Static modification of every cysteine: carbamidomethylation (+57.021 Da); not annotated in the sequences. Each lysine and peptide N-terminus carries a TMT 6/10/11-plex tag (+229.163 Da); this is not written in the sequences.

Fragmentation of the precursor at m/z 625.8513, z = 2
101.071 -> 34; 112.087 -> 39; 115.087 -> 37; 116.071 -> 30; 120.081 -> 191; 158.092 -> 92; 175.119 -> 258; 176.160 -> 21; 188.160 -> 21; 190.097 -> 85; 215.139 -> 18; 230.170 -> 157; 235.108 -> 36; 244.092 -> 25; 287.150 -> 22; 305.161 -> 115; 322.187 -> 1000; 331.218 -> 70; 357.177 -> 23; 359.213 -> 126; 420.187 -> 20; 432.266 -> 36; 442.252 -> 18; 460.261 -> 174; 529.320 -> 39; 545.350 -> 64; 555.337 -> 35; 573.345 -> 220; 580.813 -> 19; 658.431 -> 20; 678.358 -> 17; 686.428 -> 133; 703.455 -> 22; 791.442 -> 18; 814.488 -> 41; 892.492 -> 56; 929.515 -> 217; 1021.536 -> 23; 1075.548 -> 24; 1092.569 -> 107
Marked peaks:
mz,ion
175.119,y1
322.187,y2
678.358,y5
791.442,y6
892.492,y7
359.213,b1
460.261,b2
573.345,b3
686.428,b4
814.488,b5
929.515,b6
158.092,y1-NH3
305.161,y2-NH3
420.187,y3-NH3
442.252,b2-H2O
555.337,b3-H2O
331.218,a1
432.266,a2
545.350,a3
658.431,a4
215.139,int(TL)
244.092,int(QD)
357.177,int(LQD)
101.071,imm Q
112.087,imm R-NH3
120.081,imm F
230.170,intact tag
Candidates, best first:
1) ETLLQDFR: near certain, 99%
Calculated mass: 1249.6869 Da; Matched intensity: 87%; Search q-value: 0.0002; Protein match: Protein AMBP (AMBP, P02760); Organism: Homo sapiens; Measured neutral mass: 1249.688 Da; Order taken from the database: none

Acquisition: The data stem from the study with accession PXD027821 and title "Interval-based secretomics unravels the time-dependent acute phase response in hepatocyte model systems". Material from Homo sapiens was analysed. Experimental condition: material: secretome (cell culture supernatant). Digestion: trypsin. Recorded on Q Exactive.